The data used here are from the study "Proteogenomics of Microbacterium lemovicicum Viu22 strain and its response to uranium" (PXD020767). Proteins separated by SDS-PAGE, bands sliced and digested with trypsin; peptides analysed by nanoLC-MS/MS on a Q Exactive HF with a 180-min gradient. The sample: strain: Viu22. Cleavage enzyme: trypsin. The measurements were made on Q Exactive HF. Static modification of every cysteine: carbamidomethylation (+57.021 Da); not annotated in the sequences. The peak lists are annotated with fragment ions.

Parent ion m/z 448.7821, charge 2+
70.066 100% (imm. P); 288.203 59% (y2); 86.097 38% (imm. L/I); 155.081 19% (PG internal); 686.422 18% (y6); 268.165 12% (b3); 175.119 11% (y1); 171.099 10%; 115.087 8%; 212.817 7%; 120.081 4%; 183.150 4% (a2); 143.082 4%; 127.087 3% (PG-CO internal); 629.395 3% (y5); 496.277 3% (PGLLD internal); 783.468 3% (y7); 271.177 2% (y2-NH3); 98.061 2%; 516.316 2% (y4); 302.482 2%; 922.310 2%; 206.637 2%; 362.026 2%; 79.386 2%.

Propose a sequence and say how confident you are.
LPGLLDLR
Assignment confidence: 0.99
Runners-up: none

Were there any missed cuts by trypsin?
No, none.

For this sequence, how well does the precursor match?
Compared with the calculated m/z (448.7818), the error amounts to +0.6 ppm.

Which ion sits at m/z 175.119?
The peak at m/z 175.119 is the ion y1, which here means the last residue (R), charge 1+.